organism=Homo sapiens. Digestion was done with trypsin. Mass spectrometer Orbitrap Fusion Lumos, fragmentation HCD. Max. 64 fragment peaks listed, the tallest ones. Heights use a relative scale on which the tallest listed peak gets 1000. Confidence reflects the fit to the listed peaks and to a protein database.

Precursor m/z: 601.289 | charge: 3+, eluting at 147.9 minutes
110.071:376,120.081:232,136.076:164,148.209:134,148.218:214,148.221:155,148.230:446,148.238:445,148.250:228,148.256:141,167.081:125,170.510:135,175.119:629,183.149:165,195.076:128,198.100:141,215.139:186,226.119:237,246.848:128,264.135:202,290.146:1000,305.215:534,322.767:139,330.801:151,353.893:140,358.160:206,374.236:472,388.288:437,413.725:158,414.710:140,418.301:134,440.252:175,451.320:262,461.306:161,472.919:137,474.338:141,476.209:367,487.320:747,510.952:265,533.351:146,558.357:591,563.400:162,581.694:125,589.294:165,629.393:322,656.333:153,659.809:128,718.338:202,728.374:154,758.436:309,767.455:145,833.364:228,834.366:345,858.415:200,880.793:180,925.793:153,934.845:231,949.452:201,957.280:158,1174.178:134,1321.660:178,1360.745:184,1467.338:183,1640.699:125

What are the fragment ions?
175.119 y1; 290.146 y2; 305.215 intact tag; 358.160 int. ELD; 476.209 y4; 487.320 b2-H3PO4; 558.357 b3-H3PO4; 589.294 y5; 629.393 b4-H3PO4; 656.333 b3; 718.338 y6; 758.436 b5-H3PO4; 833.364 y7

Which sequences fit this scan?
(tmtpro)-S(ph)IAAELDELADDR
P(correct): 99%

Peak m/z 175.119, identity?
The peak at m/z 175.119 belongs to y1, i.e. the last residue (R), charge 1+.